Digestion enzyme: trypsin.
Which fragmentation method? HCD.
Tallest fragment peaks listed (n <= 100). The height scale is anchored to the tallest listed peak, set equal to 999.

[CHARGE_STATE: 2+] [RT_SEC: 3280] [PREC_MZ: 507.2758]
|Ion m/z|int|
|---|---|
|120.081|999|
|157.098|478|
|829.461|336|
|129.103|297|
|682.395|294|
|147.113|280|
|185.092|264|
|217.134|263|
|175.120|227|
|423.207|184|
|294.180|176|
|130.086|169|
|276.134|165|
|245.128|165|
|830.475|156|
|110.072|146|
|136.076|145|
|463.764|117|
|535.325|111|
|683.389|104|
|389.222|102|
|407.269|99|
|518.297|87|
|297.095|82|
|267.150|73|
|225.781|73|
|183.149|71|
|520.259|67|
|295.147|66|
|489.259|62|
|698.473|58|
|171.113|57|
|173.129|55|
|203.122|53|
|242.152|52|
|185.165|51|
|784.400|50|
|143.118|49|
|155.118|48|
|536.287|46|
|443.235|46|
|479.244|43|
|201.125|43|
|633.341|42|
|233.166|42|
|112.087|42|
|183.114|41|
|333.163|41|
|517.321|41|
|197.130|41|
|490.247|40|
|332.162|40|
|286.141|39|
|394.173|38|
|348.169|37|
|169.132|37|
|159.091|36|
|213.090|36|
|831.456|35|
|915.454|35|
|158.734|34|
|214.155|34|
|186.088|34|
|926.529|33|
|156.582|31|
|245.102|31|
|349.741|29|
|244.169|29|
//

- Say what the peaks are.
  147.113 [y1], 294.180 [y2], 407.269 [y3], 535.325 [y4], 682.395 [y5], 829.461 [y6], 926.529 [y7], 463.764 [y7++], 185.092 [b2], 332.162 [b3], 129.103 [y1-H2O], 130.086 [y1-NH3], 518.297 [y4-NH3], 157.098 [a2], 214.155 [int(QL-CO)], 217.134 [int(PF-CO)], 242.152 [int(QL)], 245.128 [int(PF)], 267.150 [int(FF-CO)], 276.134 [int(FQ)], 295.147 [int(FF)], 389.222 [int(FQL)], 423.207 [int(FFQ)], 520.259 [int(PFFQ)], 536.287 [int(FFQL)], 633.341 [int(PFFQL)], 120.081 [Imm-F]

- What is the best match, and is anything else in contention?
  SPFFQLFK
Reliability: 99%

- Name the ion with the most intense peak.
  The signal at m/z 120.081 is annotated Imm-F: the immonium ion of phenylalanine.